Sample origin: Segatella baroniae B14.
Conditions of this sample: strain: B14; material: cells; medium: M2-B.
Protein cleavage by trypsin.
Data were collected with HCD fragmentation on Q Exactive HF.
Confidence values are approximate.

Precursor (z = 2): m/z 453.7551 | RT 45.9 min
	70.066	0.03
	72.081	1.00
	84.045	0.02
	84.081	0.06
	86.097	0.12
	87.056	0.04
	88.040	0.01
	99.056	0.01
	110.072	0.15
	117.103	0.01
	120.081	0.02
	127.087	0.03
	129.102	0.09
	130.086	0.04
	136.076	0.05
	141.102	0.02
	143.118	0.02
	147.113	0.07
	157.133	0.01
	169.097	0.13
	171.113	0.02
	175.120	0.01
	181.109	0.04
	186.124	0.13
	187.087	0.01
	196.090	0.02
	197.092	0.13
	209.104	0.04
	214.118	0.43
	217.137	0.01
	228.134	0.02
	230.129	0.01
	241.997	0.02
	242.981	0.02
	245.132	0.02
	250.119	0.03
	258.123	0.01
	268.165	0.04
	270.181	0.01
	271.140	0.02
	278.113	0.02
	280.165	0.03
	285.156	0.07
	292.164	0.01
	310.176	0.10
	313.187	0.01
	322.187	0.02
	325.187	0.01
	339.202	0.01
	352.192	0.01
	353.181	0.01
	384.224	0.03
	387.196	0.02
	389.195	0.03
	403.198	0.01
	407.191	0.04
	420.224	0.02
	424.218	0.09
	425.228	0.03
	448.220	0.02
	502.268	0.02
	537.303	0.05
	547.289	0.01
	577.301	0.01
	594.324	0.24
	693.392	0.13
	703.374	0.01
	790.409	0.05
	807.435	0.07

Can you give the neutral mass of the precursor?
In daltons, 905.496, from (m/z − 1.00728) × 2.

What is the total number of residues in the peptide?
8 amino acid residues.

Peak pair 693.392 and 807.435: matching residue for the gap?
Peak-to-peak difference 114.043; matches asparagine (N), residue mass 114.043.

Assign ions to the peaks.
147.113 y1; 310.176 y2; 424.218 y3; 537.303 y4; 594.324 y5; 693.392 y6; 807.435 y7; 214.118 b2; 313.187 b3; 129.102 y1-H2O; 130.086 y1-NH3; 292.164 y2-H2O; 407.191 y3-NH3; 577.301 y5-NH3; 790.409 y7-NH3; 197.092 b2-NH3; 353.181 b4-NH3; 186.124 a2; 143.118 internal GL-CO; 171.113 internal GL; 228.134 internal LN; 250.119 internal NY-CO; 270.181 internal VGL; 271.140 internal NVG; 278.113 internal NY; 285.156 internal GLN; 384.224 internal NVGL; 448.220 internal GLNY; 72.081 immonium V; 84.081 immonium K-NH3; 86.097 immonium L/I; 87.056 immonium N; 136.076 immonium Y

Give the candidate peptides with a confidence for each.
1) VNVGLNYK - 0.99

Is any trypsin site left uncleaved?
No site was missed.